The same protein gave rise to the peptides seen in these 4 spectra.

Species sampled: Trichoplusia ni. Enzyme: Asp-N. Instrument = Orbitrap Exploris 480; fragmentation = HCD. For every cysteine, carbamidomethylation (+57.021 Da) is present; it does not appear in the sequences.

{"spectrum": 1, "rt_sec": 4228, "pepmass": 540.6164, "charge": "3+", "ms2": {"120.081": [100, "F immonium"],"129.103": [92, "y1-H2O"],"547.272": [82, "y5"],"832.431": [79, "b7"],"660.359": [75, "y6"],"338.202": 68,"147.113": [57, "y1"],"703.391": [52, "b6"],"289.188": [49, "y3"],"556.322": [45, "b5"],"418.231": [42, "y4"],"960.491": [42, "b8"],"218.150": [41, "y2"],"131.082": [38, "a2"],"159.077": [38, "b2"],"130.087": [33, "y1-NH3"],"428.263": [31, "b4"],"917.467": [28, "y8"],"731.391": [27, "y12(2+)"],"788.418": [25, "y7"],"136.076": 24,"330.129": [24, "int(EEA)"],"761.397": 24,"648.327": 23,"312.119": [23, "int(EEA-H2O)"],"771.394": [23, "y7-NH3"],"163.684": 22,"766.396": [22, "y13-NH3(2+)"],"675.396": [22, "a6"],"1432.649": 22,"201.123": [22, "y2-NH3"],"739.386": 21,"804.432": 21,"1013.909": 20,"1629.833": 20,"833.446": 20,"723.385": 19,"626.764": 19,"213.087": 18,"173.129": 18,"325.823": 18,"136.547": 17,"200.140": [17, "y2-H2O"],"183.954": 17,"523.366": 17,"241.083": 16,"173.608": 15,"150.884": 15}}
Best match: ASLRQFEQLEEAAK (0.99)

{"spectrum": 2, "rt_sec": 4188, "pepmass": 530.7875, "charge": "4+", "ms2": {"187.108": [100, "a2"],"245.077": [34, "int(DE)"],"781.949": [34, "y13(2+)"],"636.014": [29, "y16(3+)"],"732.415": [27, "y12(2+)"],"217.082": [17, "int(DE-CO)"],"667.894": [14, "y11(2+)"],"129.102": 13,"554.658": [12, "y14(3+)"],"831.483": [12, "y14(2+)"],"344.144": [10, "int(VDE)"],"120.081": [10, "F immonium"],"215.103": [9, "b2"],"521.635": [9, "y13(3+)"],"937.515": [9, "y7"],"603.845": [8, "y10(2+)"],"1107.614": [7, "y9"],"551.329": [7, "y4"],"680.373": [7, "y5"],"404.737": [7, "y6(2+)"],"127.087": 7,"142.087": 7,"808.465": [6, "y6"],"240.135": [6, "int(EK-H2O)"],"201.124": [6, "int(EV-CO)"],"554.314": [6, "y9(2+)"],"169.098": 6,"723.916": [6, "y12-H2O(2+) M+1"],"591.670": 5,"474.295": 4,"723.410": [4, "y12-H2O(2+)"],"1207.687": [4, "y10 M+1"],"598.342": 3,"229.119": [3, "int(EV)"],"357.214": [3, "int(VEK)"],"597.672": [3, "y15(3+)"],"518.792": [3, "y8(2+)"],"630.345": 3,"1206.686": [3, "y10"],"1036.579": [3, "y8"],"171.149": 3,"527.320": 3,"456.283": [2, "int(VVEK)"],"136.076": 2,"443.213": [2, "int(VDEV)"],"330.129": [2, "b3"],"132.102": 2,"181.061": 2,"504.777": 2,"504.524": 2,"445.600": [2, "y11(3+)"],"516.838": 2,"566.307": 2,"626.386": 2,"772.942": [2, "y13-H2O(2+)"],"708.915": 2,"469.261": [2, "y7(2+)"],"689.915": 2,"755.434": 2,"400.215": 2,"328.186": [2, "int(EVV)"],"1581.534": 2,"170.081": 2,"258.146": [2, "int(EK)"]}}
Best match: DVDEVVEKVAVEKEKRTF (0.99)

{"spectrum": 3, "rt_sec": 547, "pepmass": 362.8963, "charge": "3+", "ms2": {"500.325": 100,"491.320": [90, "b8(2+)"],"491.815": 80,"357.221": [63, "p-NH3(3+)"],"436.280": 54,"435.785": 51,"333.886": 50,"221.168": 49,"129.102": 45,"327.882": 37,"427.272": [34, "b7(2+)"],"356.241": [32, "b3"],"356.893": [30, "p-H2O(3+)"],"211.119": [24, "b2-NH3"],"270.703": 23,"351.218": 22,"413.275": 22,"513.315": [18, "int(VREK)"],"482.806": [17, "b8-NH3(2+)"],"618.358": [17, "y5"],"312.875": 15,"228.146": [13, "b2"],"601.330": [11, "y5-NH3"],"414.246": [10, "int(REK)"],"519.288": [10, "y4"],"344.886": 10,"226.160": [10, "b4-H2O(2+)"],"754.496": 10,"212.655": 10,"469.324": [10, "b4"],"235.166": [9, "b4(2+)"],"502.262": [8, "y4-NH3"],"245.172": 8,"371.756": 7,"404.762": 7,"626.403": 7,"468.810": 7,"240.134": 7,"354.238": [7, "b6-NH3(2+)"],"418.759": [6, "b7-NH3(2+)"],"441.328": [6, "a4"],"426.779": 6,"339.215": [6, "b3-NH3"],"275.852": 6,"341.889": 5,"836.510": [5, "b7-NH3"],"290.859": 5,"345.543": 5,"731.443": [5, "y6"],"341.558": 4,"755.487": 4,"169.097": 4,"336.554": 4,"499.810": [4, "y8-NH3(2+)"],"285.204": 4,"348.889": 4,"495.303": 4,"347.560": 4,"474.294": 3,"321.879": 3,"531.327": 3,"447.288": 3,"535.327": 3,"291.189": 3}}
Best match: ARKIVREKS (0.99)

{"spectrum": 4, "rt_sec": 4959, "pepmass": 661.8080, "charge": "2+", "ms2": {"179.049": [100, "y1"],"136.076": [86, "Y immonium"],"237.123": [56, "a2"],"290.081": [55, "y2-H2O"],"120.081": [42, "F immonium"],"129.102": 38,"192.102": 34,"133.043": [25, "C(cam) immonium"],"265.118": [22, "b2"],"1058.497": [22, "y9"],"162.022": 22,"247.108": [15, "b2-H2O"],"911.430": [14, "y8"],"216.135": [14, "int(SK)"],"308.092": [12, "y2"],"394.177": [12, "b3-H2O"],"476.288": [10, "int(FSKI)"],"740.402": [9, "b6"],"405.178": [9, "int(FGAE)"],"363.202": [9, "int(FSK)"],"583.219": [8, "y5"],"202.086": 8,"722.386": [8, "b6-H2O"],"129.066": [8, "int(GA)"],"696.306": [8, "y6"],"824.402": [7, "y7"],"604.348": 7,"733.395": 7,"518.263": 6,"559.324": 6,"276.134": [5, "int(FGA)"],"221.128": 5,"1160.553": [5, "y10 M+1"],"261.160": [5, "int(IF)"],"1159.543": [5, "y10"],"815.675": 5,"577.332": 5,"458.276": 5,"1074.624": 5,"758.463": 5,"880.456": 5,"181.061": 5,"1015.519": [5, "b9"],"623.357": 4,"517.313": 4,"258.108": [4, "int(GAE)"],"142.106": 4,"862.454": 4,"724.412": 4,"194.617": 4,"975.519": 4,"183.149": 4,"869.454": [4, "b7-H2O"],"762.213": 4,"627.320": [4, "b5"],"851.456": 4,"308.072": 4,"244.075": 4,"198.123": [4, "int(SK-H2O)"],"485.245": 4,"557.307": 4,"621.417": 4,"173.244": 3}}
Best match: YTFSKIFGAEC (0.99)

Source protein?
Kinesin-like protein KIF20B isoform X1 (LOC113499871, A0A7E5W7P1).

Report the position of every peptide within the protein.
YTFSKIFGAEC (105-115), ARKIVREKS (908-916), ASLRQFEQLEEAAK (1018-1031), DVDEVVEKVAVEKEKRTF (1067-1084).

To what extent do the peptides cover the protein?
Covered: 52 of 1462 residues = 4%.